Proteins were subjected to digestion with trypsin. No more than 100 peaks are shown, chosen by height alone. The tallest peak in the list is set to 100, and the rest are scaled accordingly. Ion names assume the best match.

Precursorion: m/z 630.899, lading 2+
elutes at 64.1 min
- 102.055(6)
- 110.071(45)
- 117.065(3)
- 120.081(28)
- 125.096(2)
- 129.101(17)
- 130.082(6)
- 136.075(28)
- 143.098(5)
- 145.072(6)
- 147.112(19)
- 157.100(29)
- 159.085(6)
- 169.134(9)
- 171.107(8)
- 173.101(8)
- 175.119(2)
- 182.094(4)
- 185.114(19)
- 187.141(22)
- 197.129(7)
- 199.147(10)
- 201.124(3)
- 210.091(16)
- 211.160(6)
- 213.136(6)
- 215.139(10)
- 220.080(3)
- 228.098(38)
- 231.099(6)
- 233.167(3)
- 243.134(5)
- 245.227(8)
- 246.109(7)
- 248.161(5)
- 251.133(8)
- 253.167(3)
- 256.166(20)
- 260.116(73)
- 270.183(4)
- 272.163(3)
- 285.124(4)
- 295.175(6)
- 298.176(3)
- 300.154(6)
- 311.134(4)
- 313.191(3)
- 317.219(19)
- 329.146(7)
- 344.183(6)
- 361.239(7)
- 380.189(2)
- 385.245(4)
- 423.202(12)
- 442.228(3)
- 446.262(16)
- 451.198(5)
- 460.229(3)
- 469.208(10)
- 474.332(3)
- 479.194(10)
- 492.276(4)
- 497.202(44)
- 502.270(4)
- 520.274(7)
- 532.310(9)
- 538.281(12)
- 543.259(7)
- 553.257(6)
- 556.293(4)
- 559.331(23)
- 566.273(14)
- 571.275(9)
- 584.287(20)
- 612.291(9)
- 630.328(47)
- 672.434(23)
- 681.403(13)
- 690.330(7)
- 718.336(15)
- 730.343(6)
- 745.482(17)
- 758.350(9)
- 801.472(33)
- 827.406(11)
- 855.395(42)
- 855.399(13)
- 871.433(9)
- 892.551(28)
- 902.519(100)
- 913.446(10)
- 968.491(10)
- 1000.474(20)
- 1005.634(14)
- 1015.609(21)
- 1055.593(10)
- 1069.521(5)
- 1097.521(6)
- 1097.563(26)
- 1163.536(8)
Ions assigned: y1 = 147.112; y2 = 248.161; y3 = 361.239; y4 = 474.332; y7 = 745.482; y8 = 892.551; y9 = 1005.634; b2 = 157.100; b3 = 256.166; a2 = 129.101; imm F = 120.081
Possible sequences:
1) VGVLFTGIILTK (prob. 90%)
Modifications: none
Chemical formula: C61H105N13O15
Monoisotopic mass: 1259.7853 Da
Intensity explained: 14%
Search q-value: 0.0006
Termini: one end was not made by the enzyme
Order taken from the database: V1-G2, T6-I8